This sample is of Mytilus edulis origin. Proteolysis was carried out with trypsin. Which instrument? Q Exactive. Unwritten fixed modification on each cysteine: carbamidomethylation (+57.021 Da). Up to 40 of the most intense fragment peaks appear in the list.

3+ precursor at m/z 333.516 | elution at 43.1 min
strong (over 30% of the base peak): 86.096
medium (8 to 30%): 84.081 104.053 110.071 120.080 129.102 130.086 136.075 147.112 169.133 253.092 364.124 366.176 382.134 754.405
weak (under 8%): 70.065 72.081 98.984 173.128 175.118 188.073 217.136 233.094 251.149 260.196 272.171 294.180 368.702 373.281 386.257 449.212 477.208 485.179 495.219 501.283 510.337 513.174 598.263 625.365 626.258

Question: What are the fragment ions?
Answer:
147.112,y1 +K
260.196,y2 +I
373.281,y3 +I
510.337,y4 +H
625.365,y5 +D
754.405,y6 +E
626.258,b5
129.102,y1-18
130.086,y1-17
368.702,y6-18^2
217.136,a2
598.263,a5
251.149,internal-HI
253.092,internal-DH
364.124,internal-EDH-18
366.176,internal-DHI
382.134,internal-EDH
495.219,internal-EDHI
513.174,internal-MEDH
84.081,K-17 immonium
86.096,L/I immonium
104.053,M immonium
110.071,H immonium

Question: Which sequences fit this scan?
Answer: IMEDHIIK
Confidence in the match: 0.99

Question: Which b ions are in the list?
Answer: b5.

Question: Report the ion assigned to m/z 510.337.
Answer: What appears at m/z 510.337 is y4, namely the last 4 residues (HIIK), charge 1+.

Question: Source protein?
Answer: Tim44-like domain-containing protein (MEDL_37127, A0A8S3SUG1), residues 145 to 152.